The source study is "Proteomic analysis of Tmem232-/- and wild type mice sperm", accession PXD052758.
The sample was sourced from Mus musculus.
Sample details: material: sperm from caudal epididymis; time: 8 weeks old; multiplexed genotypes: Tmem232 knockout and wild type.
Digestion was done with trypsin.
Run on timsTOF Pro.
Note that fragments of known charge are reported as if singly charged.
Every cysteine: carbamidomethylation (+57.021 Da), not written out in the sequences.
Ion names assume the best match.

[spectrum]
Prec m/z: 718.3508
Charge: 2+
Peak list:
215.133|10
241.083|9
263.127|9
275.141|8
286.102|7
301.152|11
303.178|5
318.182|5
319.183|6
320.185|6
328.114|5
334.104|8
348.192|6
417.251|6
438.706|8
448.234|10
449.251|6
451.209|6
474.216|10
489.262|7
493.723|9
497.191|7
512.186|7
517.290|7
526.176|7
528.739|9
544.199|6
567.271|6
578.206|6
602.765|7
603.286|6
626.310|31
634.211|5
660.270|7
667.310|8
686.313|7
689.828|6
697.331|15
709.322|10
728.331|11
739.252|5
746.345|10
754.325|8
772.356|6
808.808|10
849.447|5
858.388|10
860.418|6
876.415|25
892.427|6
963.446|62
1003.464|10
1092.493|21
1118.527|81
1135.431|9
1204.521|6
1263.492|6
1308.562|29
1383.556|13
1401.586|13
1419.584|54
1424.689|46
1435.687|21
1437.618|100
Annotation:
y4 448.23
y8 892.43
y10 1118.53
b2 318.18
b6 746.35
y9-H2O 1003.46
b2-NH3 301.15
b6-H2O 728.33
Possible peptides:
#1 (+26.02)-YKPESDELTAEK	very low, 35%
Neutral mass: 1434.687 Da